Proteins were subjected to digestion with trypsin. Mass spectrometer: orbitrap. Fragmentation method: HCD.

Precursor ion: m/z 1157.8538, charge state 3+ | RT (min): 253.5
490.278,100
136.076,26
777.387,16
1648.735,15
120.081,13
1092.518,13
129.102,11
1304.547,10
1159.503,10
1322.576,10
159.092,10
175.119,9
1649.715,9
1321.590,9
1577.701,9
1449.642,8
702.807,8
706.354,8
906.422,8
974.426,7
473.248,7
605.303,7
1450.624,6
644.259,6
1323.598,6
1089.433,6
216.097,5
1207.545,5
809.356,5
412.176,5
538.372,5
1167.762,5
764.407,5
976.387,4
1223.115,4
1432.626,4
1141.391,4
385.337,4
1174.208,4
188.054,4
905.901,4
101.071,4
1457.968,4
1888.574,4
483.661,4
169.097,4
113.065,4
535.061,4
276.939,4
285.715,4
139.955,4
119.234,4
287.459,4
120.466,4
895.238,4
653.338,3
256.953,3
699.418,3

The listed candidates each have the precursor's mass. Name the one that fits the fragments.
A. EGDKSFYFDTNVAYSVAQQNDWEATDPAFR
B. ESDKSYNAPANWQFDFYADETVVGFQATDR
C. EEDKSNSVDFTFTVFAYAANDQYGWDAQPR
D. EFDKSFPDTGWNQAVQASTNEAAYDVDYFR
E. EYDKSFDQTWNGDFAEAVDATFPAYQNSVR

It's A: EGDKSFYFDTNVAYSVAQQNDWEATDPAFR. Matched b and y ion counts: 14 for A, 1 for B, 1 for C, 1 for D and 1 for E.

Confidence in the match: very high, 99%
Peak assignments: 101.071 = imm Q | 120.081 = imm F | 136.076 = imm Y | 159.092 = imm W | 169.097 = int. PA | 175.119 = y1 | 216.097 = int. TN | 473.248 = y4-NH3 | 490.278 = y4 | 605.303 = y5 | 644.259 = b11-NH3++ | 706.354 = y6 | 777.387 = y7 | 809.356 = b7-H2O | 906.422 = y8 | 974.426 = b8 | 1092.518 = y9 | 1207.545 = y10 | 1304.547 = b11 | 1321.590 = y11 | 1432.626 = y12-NH3 | 1449.642 = y12 | 1577.701 = y13 | 1648.735 = y14